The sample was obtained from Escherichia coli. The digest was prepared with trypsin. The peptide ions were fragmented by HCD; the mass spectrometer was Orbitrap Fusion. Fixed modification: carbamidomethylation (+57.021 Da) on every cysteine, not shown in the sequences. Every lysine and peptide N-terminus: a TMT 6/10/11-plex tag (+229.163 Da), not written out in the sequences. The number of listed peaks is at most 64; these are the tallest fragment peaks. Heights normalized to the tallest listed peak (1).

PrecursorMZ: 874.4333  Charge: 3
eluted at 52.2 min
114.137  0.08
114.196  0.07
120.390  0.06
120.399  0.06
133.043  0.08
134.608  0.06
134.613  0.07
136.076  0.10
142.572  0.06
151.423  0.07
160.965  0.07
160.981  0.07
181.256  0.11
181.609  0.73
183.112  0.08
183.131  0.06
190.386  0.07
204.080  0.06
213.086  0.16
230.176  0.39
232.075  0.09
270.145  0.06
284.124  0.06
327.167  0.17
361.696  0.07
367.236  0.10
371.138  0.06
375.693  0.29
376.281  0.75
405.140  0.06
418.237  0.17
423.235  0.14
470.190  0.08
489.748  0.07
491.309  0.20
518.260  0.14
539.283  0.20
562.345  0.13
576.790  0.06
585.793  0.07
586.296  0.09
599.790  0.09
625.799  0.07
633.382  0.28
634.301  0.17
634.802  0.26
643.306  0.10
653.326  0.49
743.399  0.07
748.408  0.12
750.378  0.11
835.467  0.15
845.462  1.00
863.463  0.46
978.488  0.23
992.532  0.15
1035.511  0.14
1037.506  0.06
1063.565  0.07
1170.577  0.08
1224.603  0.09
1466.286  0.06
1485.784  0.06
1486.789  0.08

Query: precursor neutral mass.
2620.278 Da [(m/z − 1.00728) × 3].

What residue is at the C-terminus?
That is lysine (K).

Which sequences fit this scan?
- HGDNPLN[Deamidated]GYSICAFPDAADK: 99%

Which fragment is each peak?
133.04 = Imm-C(cam), 136.08 = Imm-Y, 204.08 = CA-CO internal, 213.09 = PD internal, 232.08 = CA internal, 270.15 = b3++, 284.12 = PDA internal, 327.17 = b4++, 367.24 = b1+, 375.69 = b5++, 376.28 = y1+, 423.24 = y6++, 470.19 = PDAAD internal, 489.75 = b7++, 491.31 = y2+, 518.26 = b8++, 539.28 = b3+, 562.35 = y3+, 599.79 = b9++, 633.38 = y4+, 634.30 = b10-H2O++, 634.80 = b10-NH3++, 643.31 = b10++, 653.33 = b4+, 748.41 = y5+, 750.38 = b5+, 835.47 = a6+, 845.46 = y6+, 863.46 = b6+, 978.49 = b7+, 992.53 = y7+, 1035.51 = b8+, 1063.57 = y8+